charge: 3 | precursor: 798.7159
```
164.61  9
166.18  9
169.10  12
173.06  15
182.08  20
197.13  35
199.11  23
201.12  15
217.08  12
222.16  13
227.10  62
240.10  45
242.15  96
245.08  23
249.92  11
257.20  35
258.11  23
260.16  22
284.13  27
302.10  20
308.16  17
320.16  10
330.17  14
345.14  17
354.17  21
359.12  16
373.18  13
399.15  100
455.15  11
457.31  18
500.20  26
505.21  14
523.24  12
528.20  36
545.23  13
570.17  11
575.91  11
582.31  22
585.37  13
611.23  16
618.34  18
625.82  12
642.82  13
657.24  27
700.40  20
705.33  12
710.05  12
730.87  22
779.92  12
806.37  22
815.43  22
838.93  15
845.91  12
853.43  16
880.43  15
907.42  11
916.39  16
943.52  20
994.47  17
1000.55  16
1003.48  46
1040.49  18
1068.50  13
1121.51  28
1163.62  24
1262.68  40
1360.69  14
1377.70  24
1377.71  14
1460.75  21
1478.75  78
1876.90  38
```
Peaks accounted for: y2-H2O (242.15), b2 (257.20), y2 (260.16), internal-PEG (284.13), internal-ADD (302.10), internal-GYV (320.16), internal-GADD (359.12), internal-PEGD (399.15), b4 (457.31), internal-PEGDE (528.20), b11++ (582.31), b6 (585.37), internal-PEGDEE (657.24), b7 (700.40), b14-H2O++ (730.87), b8 (815.43), y8 (916.39), b9 (943.52), b19-H2O++ (994.47), b10 (1000.55), b19++ (1003.48), b11 (1163.62), b12 (1262.68), b13-NH3 (1360.69), b13 (1377.70), b14-H2O (1460.75), b14 (1478.75), b18 (1876.90)
Ranked matches:
1. KKTVGADDKGYVDTPEGDEEQL	firm, 99%
Molecular formula: C101H160N26O41
Calculated mass: 2393.1234 Da
Matched intensity: 53%
Bond coverage: 14 of 21
Neutral mass: 2393.126 Da
Specificity: one end was not made by the enzyme
Stretches of unproven order: T3-V4, G5-A6, P15-D18, Q21-L22

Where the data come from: Species sampled: Caenorhabditis elegans. Conditions of this sample: strain: syp-4::ha(ie29); gfp::cosa-1(meIs8); genotype: HA-tagged SYP-4, GFP-tagged COSA-1; material: meiotic nuclei from germline; time: young adult (48 hours after L1); medium: peptone-enriched nematode growth medium with E. coli OP50; treatment: bait: anti-HA antibody (SYP-4::HA); extract: anti-HA immunoprecipitation, in-gel digestion. Digested with chymotrypsin.